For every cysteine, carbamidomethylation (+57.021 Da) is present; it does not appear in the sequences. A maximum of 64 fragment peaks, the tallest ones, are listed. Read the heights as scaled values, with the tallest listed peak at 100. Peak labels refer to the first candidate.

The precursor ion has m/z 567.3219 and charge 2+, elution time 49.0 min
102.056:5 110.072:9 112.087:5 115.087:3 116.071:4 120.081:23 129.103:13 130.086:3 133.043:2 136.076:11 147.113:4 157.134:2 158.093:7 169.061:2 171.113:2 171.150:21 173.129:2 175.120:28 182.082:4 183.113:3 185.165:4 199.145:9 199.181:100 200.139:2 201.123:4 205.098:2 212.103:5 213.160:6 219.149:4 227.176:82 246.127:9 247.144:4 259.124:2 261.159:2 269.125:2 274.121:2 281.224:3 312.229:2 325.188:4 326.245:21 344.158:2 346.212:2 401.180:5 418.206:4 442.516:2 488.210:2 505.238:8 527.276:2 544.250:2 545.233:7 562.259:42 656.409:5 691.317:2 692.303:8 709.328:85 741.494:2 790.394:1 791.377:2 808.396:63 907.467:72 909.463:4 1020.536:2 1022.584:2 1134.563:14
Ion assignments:
  175.120 y1
  418.206 y4
  505.238 y5
  562.259 y6
  709.328 y7
  808.396 y8
  907.467 y9
  227.176 b2
  326.245 b3
  158.093 y1-NH3
  344.158 y3-NH3
  401.180 y4-NH3
  488.210 y5-NH3
  544.250 y6-H2O
  545.233 y6-NH3
  691.317 y7-H2O
  692.303 y7-NH3
  790.394 y8-H2O
  791.377 y8-NH3
  199.181 a2
  171.150 internal VV-CO
  185.165 internal IV-CO
  199.145 internal VV
  205.098 internal FG
  213.160 internal IV
  219.149 internal VF-CO
  247.144 internal VF
  312.229 internal IVV
  346.212 internal VVF
  102.056 imm(E)
  112.087 imm(R-NH3)
  120.081 imm(F)
Best match: LIVVFGSGGER
Estimated confidence: 0.99
Modified residues: none
Monoisotopic mass: 1132.6241 Da
Error: +4.6 ppm
Explained intensity: 83%
Cleavages seen: 7 of 10
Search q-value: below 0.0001
From protein: UDP-N-acetylmuramyl-tripeptide synthetase (murE, A0AAE6IR27)
Order not shown by the fragments: G8-E10

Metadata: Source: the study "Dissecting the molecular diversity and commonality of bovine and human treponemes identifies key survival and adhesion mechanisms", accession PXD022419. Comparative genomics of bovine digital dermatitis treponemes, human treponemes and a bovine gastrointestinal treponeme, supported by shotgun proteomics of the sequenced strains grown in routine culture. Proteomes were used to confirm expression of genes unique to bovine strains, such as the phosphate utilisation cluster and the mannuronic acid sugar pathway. Sample conditions: material: cell pellet. The protease used was trypsin. Instrument: Q Exactive.